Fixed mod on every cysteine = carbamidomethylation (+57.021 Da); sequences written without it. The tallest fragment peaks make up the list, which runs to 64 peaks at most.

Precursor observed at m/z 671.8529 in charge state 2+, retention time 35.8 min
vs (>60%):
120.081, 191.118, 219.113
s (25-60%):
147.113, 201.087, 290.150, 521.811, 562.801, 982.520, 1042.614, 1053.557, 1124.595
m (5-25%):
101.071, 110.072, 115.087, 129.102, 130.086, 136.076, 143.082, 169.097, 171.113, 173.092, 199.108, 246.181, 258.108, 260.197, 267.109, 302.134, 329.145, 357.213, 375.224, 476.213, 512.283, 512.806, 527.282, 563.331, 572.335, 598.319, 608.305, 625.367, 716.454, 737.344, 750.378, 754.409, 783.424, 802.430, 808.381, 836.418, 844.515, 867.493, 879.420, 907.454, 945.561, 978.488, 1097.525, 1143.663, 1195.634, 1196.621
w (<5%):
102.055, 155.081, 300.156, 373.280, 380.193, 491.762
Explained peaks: y1 at 147.113 | y2 at 246.181 | y3 at 375.224 | y4 at 512.283 | y5 at 625.367 | y6 at 754.409 | y7 at 867.493 | y8 at 982.520 | y8^2+ at 491.762 | y9 at 1053.557 | y9^2+ at 527.282 | y10 at 1124.595 | y10^2+ at 562.801 | y11 at 1195.634 | y11^2+ at 598.319 | b2 at 219.113 | b3 at 290.150 | b5 at 476.213 | b10 at 1097.525 | y1-18 at 129.102 | y1-17 at 130.086 | y3-18 at 357.213 | a2 at 191.118 | internal AA-28 at 115.087 | internal AA at 143.082 | internal AAD at 258.108 | internal HE at 267.109 | internal ADL at 300.156 | internal AAAD at 329.145 | internal ELH at 380.193 | immonium E at 102.055 | immonium H at 110.072 | immonium F at 120.081
Suggested sequence: FAAADLELHEVK
ID confidence: almost certain
Modifications: none | Theoretical neutral mass: 1341.6929 Da | Bonds covered: 11 of 11 | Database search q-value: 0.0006 | Protein: Flagellin (fliC, Q0JYN2) | Location: 218-229 | Protein's organism: Cupriavidus necator | Measured neutral mass: 1341.691 Da | Termini: one end was not made by the enzyme | Stretches of unproven order: none

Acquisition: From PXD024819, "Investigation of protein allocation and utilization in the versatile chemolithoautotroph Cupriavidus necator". Sample origin: Cupriavidus necator H16. The sample: strain: H16 (DSM 428); genome: GCA_000009285.2; material: whole cells; setting: chemostat steady state; medium: minimal medium, ammonium limitation (fructose carbon source); dilution rate: 0.20 per hour. Proteolysis was carried out with trypsin. Spectra were recorded on Q Exactive HF using HCD fragmentation.